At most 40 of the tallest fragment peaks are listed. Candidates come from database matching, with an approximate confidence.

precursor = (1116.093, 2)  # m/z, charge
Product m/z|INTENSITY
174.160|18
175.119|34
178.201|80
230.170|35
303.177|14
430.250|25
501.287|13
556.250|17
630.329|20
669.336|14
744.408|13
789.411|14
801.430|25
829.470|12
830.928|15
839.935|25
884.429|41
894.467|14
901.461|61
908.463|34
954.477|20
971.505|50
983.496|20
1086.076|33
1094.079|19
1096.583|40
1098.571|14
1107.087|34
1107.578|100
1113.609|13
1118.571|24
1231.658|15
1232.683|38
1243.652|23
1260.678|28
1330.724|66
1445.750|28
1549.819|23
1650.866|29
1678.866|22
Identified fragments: 175.119 = y1 +R, 303.177 = y2 +Q, 971.505 = y8, 1118.571 = y9 +F, 1231.658 = y10 +L, 1330.724 = y11 +V, 1445.750 = y12 +D, 801.430 = y13++ +R, 430.250 = b2 +(+229.16)-AE, 501.287 = b3 +A, 630.329 = b4 +E, 901.461 = b6 +RD, 1113.609 = b8 +VL, 1260.678 = b9 +F, 789.411 = b12++ +PGY, 1678.866 = b13 +T, 839.935 = b13++, 908.463 = b14++ +H, 954.477 = y8-NH3, 884.429 = b6-NH3, 983.496 = b7-NH3, 1096.583 = b8-NH3, 1243.652 = b9-NH3, 830.928 = b13-H2O++, 1232.683 = a9, 1650.866 = a13, 1107.087 = precursor-H2O++, 1107.578 = precursor-NH3++, 556.250 = PGYTH internal, 669.336 = PGYTHL internal, 230.170 = whole tag
Match: (+229.16)-AEAERDVLFPGYTHLQR
Probability correct: 99%
Mods: a TMT 6/10/11-plex tag on the N-terminus
Molecular formula: C97[13C]4H156N27[15N]O29
Calculated monoisotopic mass: 2230.1698 Da
Cleavages seen: 13 of 16
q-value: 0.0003
From protein: Argininosuccinate lyase (Asl, Q91YI0)
Residues: 147-163
Protein's organism: Mus musculus
Order taken from the database: A1-E2, P10-Y12

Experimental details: Material from Mus musculus was analysed. Recorded for this sample: run type: fraction series; material: liver; genotype: Hlcs floxed; time: 24 h fasted; tmt mix: eGFP-injected control and iCre-injected Hlcs liver knockout; fraction: 15. The protein sample was treated with trypsin for digestion. Setup: Orbitrap Fusion Lumos, HCD.